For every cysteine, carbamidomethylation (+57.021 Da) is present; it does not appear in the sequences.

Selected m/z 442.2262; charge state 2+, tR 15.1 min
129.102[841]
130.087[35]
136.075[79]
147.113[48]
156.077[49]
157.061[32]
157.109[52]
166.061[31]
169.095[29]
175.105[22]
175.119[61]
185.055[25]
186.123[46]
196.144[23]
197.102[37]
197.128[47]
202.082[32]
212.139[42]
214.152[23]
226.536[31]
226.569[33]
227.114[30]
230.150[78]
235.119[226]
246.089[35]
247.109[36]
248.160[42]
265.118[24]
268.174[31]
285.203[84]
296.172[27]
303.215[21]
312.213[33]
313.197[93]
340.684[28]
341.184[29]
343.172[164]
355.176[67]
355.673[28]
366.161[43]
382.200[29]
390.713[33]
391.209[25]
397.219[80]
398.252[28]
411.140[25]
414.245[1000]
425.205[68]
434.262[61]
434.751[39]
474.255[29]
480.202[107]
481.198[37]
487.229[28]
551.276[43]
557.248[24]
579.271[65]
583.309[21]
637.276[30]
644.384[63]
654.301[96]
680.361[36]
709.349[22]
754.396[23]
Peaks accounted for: none
Potential peptides: no peptide assigned

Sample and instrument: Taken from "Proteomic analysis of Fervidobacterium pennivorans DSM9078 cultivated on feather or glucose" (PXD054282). The sample was obtained from Fervidobacterium pennivorans DSM 9078. The sample: strain: DSM 9078; genome: CP003260. The sample was digested using trypsin. These spectra were measured on Orbitrap Exploris 480.